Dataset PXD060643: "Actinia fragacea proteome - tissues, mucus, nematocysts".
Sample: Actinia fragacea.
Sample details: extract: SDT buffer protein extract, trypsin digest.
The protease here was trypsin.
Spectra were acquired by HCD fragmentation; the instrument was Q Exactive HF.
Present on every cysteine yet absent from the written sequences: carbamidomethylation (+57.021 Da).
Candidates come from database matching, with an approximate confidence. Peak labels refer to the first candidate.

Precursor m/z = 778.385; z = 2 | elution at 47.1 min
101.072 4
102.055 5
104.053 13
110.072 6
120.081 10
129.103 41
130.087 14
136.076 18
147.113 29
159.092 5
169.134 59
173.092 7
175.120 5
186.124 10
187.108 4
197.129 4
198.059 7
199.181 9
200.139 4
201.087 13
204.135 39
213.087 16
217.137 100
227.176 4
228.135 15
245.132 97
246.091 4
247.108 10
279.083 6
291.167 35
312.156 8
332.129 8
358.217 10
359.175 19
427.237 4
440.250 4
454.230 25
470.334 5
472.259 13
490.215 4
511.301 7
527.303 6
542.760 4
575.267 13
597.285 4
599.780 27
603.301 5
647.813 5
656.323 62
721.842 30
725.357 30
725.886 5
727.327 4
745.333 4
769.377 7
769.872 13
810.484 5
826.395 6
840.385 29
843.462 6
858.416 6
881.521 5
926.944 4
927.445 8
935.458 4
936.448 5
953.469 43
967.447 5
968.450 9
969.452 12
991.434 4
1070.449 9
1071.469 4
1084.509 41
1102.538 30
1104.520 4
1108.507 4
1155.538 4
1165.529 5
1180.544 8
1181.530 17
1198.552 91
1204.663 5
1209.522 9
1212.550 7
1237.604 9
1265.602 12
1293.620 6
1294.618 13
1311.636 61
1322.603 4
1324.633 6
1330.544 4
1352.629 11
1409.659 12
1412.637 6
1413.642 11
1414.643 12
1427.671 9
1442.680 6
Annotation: 147.11 [y1], 204.14 [y2], 291.17 [y3], 454.23 [y4], 725.36 [y6], 840.39 [y7], 953.47 [y8], 1084.51 [y9], 542.76 [y9++], 1198.55 [y10], 599.78 [y10++], 1311.64 [y11], 656.32 [y11++], 1442.68 [y12], 721.84 [y12++], 245.13 [b2], 358.22 [b3], 472.26 [b4], 603.30 [b5], 1102.54 [b9], 1265.60 [b10], 1352.63 [b11], 1409.66 [b12], 129.10 [y1-H2O], 130.09 [y1-NH3], 186.12 [y2-H2O], 187.11 [y2-NH3], 935.46 [y8-H2O], 936.45 [y8-NH3], 1180.54 [y10-H2O], 1181.53 [y10-NH3], 1293.62 [y11-H2O], 1294.62 [y11-NH3], 647.81 [y11-NH3++], 217.14 [a2], 1237.60 [a10], 1324.63 [a11], 769.38 [precursor-H2O++], 769.87 [precursor-NH3++], 200.14 [internal IN-CO], 228.14 [internal IN], 246.09 [internal NM], 359.18 [internal MIN], 490.22 [internal MINM], 104.05 [imm. M], 136.08 [imm. Y]
Candidate peptides:
1) LMINMLDRDYSGK (confidence 0.99)
Modified residues: none; Formula: C66H110N18O21S2; Calculated monoisotopic mass: 1554.7534 Da; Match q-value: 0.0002; Observed mass: 1554.755 Da; Order not shown by the fragments: R8-D9